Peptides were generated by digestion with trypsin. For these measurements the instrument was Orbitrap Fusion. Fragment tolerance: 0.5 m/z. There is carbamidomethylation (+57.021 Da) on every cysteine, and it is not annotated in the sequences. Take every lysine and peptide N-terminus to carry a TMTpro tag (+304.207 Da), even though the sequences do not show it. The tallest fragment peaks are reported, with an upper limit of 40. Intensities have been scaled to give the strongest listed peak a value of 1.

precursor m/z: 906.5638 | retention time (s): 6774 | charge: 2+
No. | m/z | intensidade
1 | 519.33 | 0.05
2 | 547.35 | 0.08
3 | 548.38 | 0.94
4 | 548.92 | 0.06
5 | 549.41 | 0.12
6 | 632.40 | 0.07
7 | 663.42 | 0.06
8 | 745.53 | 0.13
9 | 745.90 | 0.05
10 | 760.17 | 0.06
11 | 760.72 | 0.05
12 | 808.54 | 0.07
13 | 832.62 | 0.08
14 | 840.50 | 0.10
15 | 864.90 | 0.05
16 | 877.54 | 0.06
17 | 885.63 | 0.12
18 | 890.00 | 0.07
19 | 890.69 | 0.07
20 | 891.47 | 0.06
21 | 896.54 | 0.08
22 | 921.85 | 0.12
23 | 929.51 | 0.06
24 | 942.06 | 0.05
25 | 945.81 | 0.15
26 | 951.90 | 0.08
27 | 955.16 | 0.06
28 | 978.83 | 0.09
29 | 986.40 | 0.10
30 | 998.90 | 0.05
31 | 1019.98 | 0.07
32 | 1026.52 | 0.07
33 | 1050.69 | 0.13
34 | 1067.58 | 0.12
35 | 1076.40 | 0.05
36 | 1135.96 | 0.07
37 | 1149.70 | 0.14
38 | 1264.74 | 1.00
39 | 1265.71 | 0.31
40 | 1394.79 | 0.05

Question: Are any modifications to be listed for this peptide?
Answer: None to report.

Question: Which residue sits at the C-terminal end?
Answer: K, that is, lysine.

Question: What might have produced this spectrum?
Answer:
#1 ITLLSAFVDPK 0.99

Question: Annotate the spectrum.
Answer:
mz,ion
519.33,b2
548.38,y2
632.40,b3
663.42,y3
745.53,b4
832.62,b5
885.63,b6-H2O
1050.69,b7
1067.58,y7
1149.70,b8
1264.74,b9
1265.71,b9 isotope
1394.79,y10

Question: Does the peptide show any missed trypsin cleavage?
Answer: There are none.

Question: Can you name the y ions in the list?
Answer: y2, y3, y7 and y10.